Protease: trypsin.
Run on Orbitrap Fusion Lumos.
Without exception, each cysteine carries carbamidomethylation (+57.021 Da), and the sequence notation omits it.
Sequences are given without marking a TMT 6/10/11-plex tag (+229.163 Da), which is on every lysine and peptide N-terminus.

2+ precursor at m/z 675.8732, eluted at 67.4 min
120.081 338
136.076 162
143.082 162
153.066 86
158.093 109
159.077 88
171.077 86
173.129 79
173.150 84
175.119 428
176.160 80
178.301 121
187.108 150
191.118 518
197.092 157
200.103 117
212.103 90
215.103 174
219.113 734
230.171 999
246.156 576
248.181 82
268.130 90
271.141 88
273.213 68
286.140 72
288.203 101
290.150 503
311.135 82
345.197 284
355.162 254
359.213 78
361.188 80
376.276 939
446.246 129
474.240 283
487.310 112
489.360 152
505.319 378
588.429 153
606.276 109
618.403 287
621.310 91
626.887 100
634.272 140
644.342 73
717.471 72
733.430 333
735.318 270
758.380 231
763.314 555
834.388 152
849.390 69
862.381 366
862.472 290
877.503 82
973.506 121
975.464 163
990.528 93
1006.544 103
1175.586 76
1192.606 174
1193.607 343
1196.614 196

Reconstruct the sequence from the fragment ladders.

The neutral mass of the precursor (m/z 675.8732, 2+) is 1349.732 Da.

The y ladder begins at 19.018 (water plus a proton) and is read from the C-terminus:
y1 376.276: +357.258 = K(+229.16)
y2 489.360: +113.084 = L/I
y3 588.429: +99.069 = V
y4 717.471: +129.042 = E
y5 877.503: +160.032 = C(+57.02)
y6 1006.544: +129.041 = E
Step from the final y ion to the whole peptide (MH+): 344.20 = D with the terminal +229.16

b ladder from the N-terminus, baseline proton = 1.007:
b1 345.197: +344.190 = D with the terminal +229.16
b2 474.240: +129.043 = E
b3 634.272: +160.032 = C(+57.02)
b4 763.314: +129.042 = E
b5 862.381: +99.067 = V
b6 975.464: +113.083 = L/I
Difference between MH+ less water and the last b ion: 357.26 = K(+229.16)

Match = DECEVLK, mass (calc.) = 1349.727 Da. The ladders do not distinguish L from I.

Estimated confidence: very strong
Fragment assignments: 230.17: tag ion, 345.20: b1, 376.28: y1, 446.25: a2, 474.24: b2, 489.36: y2, 588.43: y3, 606.28: a3, 634.27: b3, 717.47: y4, 735.32: a4, 763.31: b4, 834.39: a5, 862.38: b5, 877.50: y5, 975.46: b6, 1006.54: y6